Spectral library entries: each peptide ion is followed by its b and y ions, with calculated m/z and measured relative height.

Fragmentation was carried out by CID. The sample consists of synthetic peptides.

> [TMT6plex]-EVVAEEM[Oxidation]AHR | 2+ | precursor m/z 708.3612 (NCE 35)
1241.603 : 64 [b9]
1104.544 : 16 [b8]
1057.510 : 56 [y9]
1033.507 : 12 [b7]
958.441 : 60 [y8]
886.472 : 100 [b6]
859.373 : 60 [y7]
788.336 : 16 [y6]
757.429 : 96 [b5]
659.293 : 92 [y5]
628.387 : 52 [b4]
621.305 : 20 [b9^2]
557.350 : 76 [b3]
530.250 : 60 [y4]
529.258 : 20 [y9^2]
458.281 : 88 [b2]
430.190 : 20 [y7^2]
383.215 : 12 [y3]
359.213 : 84 [b1]
312.178 : 8 [y2]

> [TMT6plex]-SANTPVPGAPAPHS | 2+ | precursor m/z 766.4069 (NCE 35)
1215.612 : 1 [y13]
1192.652 : 51 [b11]
1144.575 : 1 [y12]
1121.615 : 2 [b10]
1030.532 : 2 [y11]
1024.562 : 66 [b9]
953.525 : 11 [b8]
929.484 : 10 [y10]
896.504 : 2 [b7]
832.431 : 1 [y9]
799.451 : 100 [b6]
733.363 : 84 [y8]
713.886 : 51 [b13^2]
700.383 : 12 [b5]
636.310 : 3 [y7]
603.330 : 22 [b4]
579.289 : 5 [y6]
508.251 : 33 [y5]
502.282 : 7 [b3]
411.199 : 1 [y4]
388.239 : 3 [b2]
367.185 : 9 [y8^2]
340.162 : 32 [y3]
317.202 : 2 [b1]
243.109 : 3 [y2]

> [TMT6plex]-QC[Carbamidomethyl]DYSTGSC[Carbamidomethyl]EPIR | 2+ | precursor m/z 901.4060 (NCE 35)
1627.693 : 8 [b12]
1514.609 : 1 [b11]
1444.583 : 18 [y12]
1417.556 : 31 [b10]
1288.514 : 4 [b9]
1284.552 : 9 [y11]
1169.526 : 100 [y10]
1128.483 : 7 [b8]
1041.451 : 5 [b7]
1006.462 : 18 [y9]
984.429 : 6 [b6]
919.430 : 8 [y8]
883.382 : 12 [b5]
818.383 : 12 [y7]
796.350 : 14 [b4]
761.361 : 5 [y6]
674.329 : 3 [y5]
633.286 : 96 [b3]
518.259 : 7 [b2]
514.298 : 2 [y4]
385.256 : 17 [y3]
358.229 : 11 [b1]

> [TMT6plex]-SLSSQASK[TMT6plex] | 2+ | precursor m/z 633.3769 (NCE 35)
949.552 : 59 [y7]
890.478 : 24 [b7]
836.468 : 100 [y6]
803.446 : 41 [b6]
749.435 : 72 [y5]
732.409 : 43 [b5]
662.403 : 38 [y4]
604.350 : 33 [b4]
534.345 : 67 [y3]
517.318 : 44 [b3]
475.279 : 4 [y7^2]
463.308 : 56 [y2]
430.286 : 61 [b2]
418.737 : 1 [y6^2]
376.276 : 49 [y1]
375.221 : 9 [y5^2]
331.705 : 9 [y4^2]
317.202 : 58 [b1]